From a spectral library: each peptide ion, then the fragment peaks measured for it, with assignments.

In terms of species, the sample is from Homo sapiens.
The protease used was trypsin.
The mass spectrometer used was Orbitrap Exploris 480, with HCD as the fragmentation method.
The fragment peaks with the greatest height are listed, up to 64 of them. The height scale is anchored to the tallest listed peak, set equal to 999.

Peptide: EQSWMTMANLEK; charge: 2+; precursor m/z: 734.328
110.071 336
120.080 822
129.065 687
129.102 999 y1-18
130.050 127
130.065 152
130.086 230 y1-17
136.075 491
143.117 166
147.076 117
147.112 344 y1
159.075 94
159.090 388 imm. W
169.132 119
171.112 121
173.128 225
175.118 388
186.087 146
187.144 344
197.128 152
199.107 124
199.180 100
200.139 178
201.087 102
201.122 178
211.144 96
212.102 103
215.138 260
231.096 111
240.098 259 b2-18
241.081 178 b2-17
258.108 431 b2
258.140 100 y2-18
259.093 207
261.158 128
262.139 233
272.172 203
286.140 138
327.129 151 b3-18
399.164 112
425.205 148
503.278 94 y4
512.233 99
551.245 145
569.254 261
619.309 139
620.303 97
670.294 540
705.352 122 y6
711.297 163
716.354 393
777.383 111
783.385 704
806.402 240 y7
838.440 105
890.454 93
896.474 371
937.445 192 y8
940.440 201
1053.500 139
1082.544 354
1154.569 176
1210.557 118 y10
1211.580 129
How sure: 99%

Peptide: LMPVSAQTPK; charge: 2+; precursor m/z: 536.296
110.071 47
120.080 95
124.111 24
129.102 200 y1-18
130.086 43 y1-17
136.075 304
143.117 15
147.112 75 y1
158.092 13
159.076 17 int. SA
169.133 999 int. PV-28
171.112 13
175.119 69
197.128 192 int. PV
199.180 15
201.124 33
215.138 17
217.136 378 a2
226.154 33 y2-18
230.113 15 int. QT
233.163 20
243.135 13
244.165 173 y2
245.131 57 b2
249.159 151
261.155 24
277.153 28
284.159 39 int. PVS
287.134 22 int. SAQ
322.186 17
337.186 14
345.212 60 y3
355.196 25 int. PVSA
370.171 20
388.182 43 int. SAQT
405.230 51 y8-18^2
414.234 320 y8^2
423.241 19 b4-18
455.259 15 y4-18
456.249 18
473.271 31 y4
483.256 39 int. PVSAQ
544.310 51 y5
551.293 19
566.291 72
584.303 57 int. PVSAQT
587.309 18
613.329 48 y6-18
614.321 20
631.339 650 y6
647.282 13
665.336 66
712.400 26 y7-18
730.407 235 y7
776.368 22
777.369 27
783.431 13
794.377 183
809.452 41 y8-18
810.319 13
810.466 14
827.460 393 y8
843.498 13
907.462 49 b9-18
How sure: 99%

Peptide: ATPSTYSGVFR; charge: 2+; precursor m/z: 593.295
110.059 51
110.070 65
116.070 48
120.080 74 imm. F
127.086 90
129.065 70
129.102 187 int. GV-28
130.085 42
136.075 380 imm. Y
139.085 37
141.101 61
145.096 251 a2
147.111 77
157.096 310 int. GV
167.080 128 int. PS-18
169.095 65
171.112 116 int. TP-28
173.073 95
173.091 177 b2
175.118 211 y1
181.096 60 int. TP-18
185.091 290 int. PS
187.143 80
199.107 66 int. TP
201.104 179
226.118 62
229.098 57
240.096 63
255.143 38
258.107 38
268.130 191
272.169 50
286.138 84 int. TPS
322.185 58 y2
344.121 110
371.239 119
384.683 41
406.207 166 y7-18^2
407.206 172
455.736 40
478.274 185 y4
479.739 176
486.263 77
489.243 88
507.253 343 y9^2
565.306 487 y5
602.325 63
615.307 161
703.352 50
716.353 241
728.367 493 y6
732.373 77
790.381 162
811.401 50 y7-18
813.406 226
829.415 790 y7
861.416 110
880.425 74
898.437 82 y8-18
916.447 999 y8
926.425 97
958.471 431
995.475 37
1013.499 602 y9
How sure: 99%

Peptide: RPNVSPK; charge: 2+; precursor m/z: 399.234
110.071 55
112.087 31 imm. R-17
115.087 35
129.102 740 y1-18
130.086 161 y1-17
139.086 61
147.112 332 y1
157.108 54
175.119 68
179.128 32
183.616 278
211.119 36
225.134 100 b4-18^2
226.121 31
226.154 243 y2-18
227.138 32 y2-17
228.145 138
234.139 58 b4^2
244.131 41
244.165 624 y2
245.160 54
246.181 65
254.160 38 b2
255.144 34
260.138 36
268.649 102 b5-18^2
269.147 31
277.654 66 b5^2
286.151 34
297.165 72
303.177 40
331.197 106 y3
350.197 91
359.204 57
360.863 36
368.202 169 b3
369.710 46
374.276 32
381.220 35
384.229 39
390.229 89 p-18^2
390.723 75 p-17^2
395.144 63
439.277 225 a4
458.221 47
467.272 384 b4
489.301 62
495.259 50
509.283 72
510.307 47
519.267 37
524.294 100
526.308 343 a5
536.293 210 b5-18
537.283 108
554.303 999 b5
604.329 83
610.300 39
627.416 34
641.361 57 y6
652.340 45
668.385 46
669.367 172
738.415 37
How sure: 99%

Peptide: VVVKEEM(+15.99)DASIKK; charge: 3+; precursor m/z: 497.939
110.071 409
112.087 49
120.080 61
129.102 999 y1-18
130.086 224 y1-17
136.075 133
141.102 37
143.081 31
143.117 38
147.058 46
147.112 291 y1
158.092 34
159.076 40
169.133 35
171.076 39
171.113 47
171.149 379 a2
173.129 44
175.118 226
183.113 44
185.165 36
187.072 30
199.144 121 b2
200.139 33
201.124 38
203.121 35
207.112 30
212.103 41
224.041 44
226.118 43
228.170 42
239.114 34
240.136 46
252.108 35
258.147 34
268.129 77
274.189 42
275.207 70 y2
284.170 35
300.683 46
323.171 412
399.167 38
441.684 38
456.260 32
475.326 48 y4
480.253 57
546.363 45 y5
565.804 74 y10-64^2
569.298 31
588.802 35 y10-18^2
597.806 132 y10^2
615.341 77 y11-64^2
629.368 63
638.312 30
647.339 199 y11^2
661.379 30 y6
664.868 39
686.229 91
696.874 67 y12^2
748.305 34
751.307 37
785.319 39
1002.507 53 y9-64
1066.512 87 y9
How sure: 99%